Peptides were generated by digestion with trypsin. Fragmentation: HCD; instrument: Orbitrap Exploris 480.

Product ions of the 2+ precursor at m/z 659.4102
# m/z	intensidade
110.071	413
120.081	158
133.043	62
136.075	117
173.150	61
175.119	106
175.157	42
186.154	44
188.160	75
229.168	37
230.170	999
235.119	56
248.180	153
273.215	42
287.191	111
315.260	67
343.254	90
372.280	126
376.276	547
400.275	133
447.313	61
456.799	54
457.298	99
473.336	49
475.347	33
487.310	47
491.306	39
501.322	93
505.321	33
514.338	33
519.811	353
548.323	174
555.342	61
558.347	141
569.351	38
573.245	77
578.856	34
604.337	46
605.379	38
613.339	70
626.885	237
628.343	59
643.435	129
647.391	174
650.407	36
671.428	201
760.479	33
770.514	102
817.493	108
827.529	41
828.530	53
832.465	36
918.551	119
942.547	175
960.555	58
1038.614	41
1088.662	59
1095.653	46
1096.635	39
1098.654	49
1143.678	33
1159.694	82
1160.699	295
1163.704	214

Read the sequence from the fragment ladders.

A neutral mass of 1316.806 Da follows from the precursor at m/z 659.4102 with charge 2+.

y series, read from the C-terminus, starting from water plus a proton (19.018):
y1 376.276: +357.258 = K(+229.16)
y2 491.306: +115.030 = D
y3 548.323: +57.017 = G
y4 647.391: +99.068 = V
y5 760.479: +113.088 = L/I
y6 817.493: +57.014 = G
y7 918.551: +101.058 = T
The gap from the last y ion to the whole peptide (MH+) is 399.26, which corresponds to a gap (could be A + V, or G + L/I, after taking off the terminal +229.16, in either order)

b ladder, read from the N-terminal end, beginning with a proton (1.007):
b1 287.191: +286.184 = G with the terminal +229.16
b2 400.275: +113.084 = L/I
b3 501.322: +101.047 = T
b4 558.347: +57.025 = G
b5 671.428: +113.081 = L/I
b? 827.529: +156.101 = a gap (could be R, or G + V, in either order)
b? 942.547: +115.018 = D
What remains between the final b ion and the whole peptide (MH+, less water)? 357.26 = K(+229.16)

The peptide [+229.1629]-GITGIVGDK[+229.1629] is the match, with a theoretical mass of 1316.807 Da. The ladders do not distinguish L from I.

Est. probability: 0.99
Peak annotations:
230.170  intact tag
287.191  b1
372.280  a2
376.276  y1
400.275  b2
491.306  y2
501.322  b3
548.323  y3
558.347  b4
643.435  a5
647.391  y4
650.407  p-18^2
671.428  b5
760.479  y5
817.493  y6
827.529  b7
918.551  y7
942.547  b8